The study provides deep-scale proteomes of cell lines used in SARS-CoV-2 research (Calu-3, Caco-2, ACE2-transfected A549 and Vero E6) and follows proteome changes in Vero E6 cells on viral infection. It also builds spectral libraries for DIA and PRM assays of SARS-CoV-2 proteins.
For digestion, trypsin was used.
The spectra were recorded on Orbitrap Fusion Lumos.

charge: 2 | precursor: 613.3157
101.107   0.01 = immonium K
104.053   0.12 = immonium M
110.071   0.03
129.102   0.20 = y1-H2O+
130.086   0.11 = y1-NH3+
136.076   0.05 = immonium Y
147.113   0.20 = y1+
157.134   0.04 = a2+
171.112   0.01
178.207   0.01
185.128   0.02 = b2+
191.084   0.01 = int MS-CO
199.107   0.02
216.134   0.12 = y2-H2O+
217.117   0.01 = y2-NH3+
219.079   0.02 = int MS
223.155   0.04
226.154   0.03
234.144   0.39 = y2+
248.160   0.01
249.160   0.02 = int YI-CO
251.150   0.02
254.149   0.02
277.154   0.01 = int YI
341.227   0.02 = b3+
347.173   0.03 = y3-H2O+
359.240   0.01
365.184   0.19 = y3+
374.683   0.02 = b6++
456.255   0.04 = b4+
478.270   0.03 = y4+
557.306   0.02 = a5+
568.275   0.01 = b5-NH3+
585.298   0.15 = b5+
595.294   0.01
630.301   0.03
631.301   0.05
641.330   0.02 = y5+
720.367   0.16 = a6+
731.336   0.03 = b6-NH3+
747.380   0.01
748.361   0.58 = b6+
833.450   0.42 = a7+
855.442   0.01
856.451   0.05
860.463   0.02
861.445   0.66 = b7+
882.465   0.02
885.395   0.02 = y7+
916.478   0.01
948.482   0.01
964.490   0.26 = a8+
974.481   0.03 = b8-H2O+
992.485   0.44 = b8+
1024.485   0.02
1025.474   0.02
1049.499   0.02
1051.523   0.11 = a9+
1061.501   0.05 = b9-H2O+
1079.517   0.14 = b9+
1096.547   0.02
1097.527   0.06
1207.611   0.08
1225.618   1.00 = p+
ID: ALRDEYIMSK
Posterior probability: 0.99
Mods: none; Error: -0.3 ppm; Share of listed intensity explained: 89%; Bonds covered: 8 of 9; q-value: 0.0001; Residues whose order the peaks leave open: A1-L2